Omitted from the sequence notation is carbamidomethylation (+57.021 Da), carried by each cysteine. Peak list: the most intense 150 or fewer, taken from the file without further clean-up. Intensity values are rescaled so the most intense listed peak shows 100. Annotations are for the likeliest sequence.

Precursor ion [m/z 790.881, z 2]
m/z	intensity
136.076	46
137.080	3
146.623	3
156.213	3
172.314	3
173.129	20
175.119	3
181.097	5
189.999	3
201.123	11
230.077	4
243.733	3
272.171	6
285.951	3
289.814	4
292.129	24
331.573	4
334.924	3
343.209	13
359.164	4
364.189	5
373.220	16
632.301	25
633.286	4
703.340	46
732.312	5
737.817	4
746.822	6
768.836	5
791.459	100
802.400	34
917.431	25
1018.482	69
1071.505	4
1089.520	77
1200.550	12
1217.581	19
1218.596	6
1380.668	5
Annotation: 136.076 imm(Y), 137.080 imm(Y) 13C, 173.129 a2, 175.119 y1, 201.123 b2, 272.171 y2, 292.129 internal YQ, 364.189 b3, 373.220 y3, 632.301 y6, 703.340 y7, 802.400 y8, 917.431 y9, 1018.482 y10, 1071.505 y11-H2O, 1089.520 y11, 1200.550 y12-NH3, 1217.581 y12
Top hit: SLYQATDVAGSDTPR (prob. 99%)
Monoisotopic mass: 1579.7478 Da; Bond coverage: 11 of 14; Organism: Trichoplusia ni; Order taken from the database: S1-L2, G10-D12

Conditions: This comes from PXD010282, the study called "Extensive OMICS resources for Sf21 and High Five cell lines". The study's record names Spodoptera frugiperda and Trichoplusia ni. Recorded for this sample: strain: High Five; material: cells; extract: tryptic peptides, high pH reversed-phase prefractionated; method: MaxQuant Andromeda peak list, HCD FTMS. Digestion was done with trypsin. Fragments with a clear isotope pattern were recalculated as singly charged ions.